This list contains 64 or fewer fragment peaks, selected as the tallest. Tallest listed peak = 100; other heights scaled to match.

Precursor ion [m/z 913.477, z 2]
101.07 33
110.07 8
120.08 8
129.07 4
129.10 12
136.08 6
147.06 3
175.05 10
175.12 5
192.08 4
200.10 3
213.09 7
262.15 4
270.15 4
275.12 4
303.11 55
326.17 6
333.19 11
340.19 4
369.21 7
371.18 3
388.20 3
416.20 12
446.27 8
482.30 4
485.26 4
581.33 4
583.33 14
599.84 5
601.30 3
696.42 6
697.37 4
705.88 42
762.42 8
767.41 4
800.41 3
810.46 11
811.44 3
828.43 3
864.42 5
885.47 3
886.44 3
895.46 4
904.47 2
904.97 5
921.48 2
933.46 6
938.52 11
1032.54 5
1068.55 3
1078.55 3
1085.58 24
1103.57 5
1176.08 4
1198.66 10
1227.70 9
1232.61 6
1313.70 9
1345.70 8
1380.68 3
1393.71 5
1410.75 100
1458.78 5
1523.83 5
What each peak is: 175.12 = y1 | 262.15 = y2 | 333.19 = y3 | 446.27 = y4 | 583.33 = y5 | 696.42 = y6 | 810.46 = y7 | 938.52 = y8 | 1085.58 = y9 | 1198.66 = y10 | 599.84 = y10++ | 1313.70 = y11 | 1410.75 = y12 | 705.88 = y12++ | 1523.83 = y13 | 762.42 = y13++ | 175.05 = b2 | 303.11 = b3 | 416.20 = b4 | 1380.68 = b12 | 921.48 = y8-NH3 | 1068.55 = y9-NH3 | 1393.71 = y12-NH3 | 697.37 = y12-NH3++ | 147.06 = a2 | 275.12 = a3 | 388.20 = a4 | 904.47 = parent-H2O++ | 904.97 = parent-NH3++ | 200.10 = int. AQ | 213.09 = int. PD | 326.17 = int. LPD | 601.30 = int. PDIFQ | 101.07 = imm(Q) | 110.07 = imm(H) | 120.08 = imm(F)
Likeliest peptide: CAQLPDIFQNIHLASR
Est. probability: 99%
Also possible: none
Modified residues: none | Chemical formula: C80H128N24O23S | Calculated mass: 1824.9305 Da | Bond coverage: 14 of 15 | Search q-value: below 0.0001 | Observed mass: 1824.939 Da | Stretches of unproven order: C1-A2

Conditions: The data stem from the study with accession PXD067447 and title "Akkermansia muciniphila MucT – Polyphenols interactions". The sample was obtained from Akkermansia muciniphila ATCC BAA-835. The sample: strain: MucT (ATCC BAA-835); material: cells; medium: basal medium; treatment: vehicle control; time: 21 h. The digest was prepared with trypsin. Note that the data were acquired on Orbitrap Exploris 480 with HCD fragmentation.